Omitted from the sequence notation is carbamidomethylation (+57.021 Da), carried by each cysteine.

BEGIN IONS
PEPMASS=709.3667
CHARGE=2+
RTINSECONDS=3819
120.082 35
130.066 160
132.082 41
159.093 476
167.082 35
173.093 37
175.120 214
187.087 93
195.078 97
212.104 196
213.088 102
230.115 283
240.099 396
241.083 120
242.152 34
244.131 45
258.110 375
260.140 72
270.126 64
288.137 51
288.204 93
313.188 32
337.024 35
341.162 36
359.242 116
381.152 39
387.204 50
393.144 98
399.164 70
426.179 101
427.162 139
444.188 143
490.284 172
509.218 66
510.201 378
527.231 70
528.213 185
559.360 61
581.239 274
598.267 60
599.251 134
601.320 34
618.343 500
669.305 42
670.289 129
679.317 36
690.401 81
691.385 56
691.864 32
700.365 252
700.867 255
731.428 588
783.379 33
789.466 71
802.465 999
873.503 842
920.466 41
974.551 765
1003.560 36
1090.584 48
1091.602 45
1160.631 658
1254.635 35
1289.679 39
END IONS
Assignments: imm. W at 159.093 | int TA at 173.093 | y(1) at 175.120 | a(2) at 230.115 | b(2)-H2O at 240.099 | b(2)-NH3 at 241.083 | int IQ at 242.152 | int TAA at 244.131 | b(2) at 258.110 | int WT-CO at 260.140 | int WT-H2O at 270.126 | int WT at 288.137 | y(2) at 288.204 | int AIQ at 313.188 | y(3) at 359.242 | b(3)-H2O at 426.179 | b(3)-NH3 at 427.162 | b(3) at 444.188 | y(4) at 490.284 | b(4)-H2O at 527.231 | b(4)-NH3 at 528.213 | b(5)-H2O at 598.267 | b(5)-NH3 at 599.251 | y(5)-NH3 at 601.320 | y(5) at 618.343 | b(6)-H2O at 669.305 | b(6)-NH3 at 670.289 | precursor-H2O(2+) at 700.365 | precursor-H2O(2+) isotope at 700.867 | y(6) at 731.428 | b(7)-NH3 at 783.379 | y(7) at 802.465 | y(8) at 873.503 | y(9) at 974.551 | y(10) at 1160.631 | y(11) at 1289.679
Proposed peptide: QEWTAAIQMAIR
Confidence in the match: 99%
Next best: none in contention
Elemental formula: C62H100N18O18S
Monoisotopic mass: 1416.7184 Da
Precursor error: +0.3 ppm
Bond coverage: 11 of 11
Neutral mass: 1416.719 Da

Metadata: The sample material stems from Homo sapiens. Protein cleavage by trypsin. Precursor fragmentation: HCD.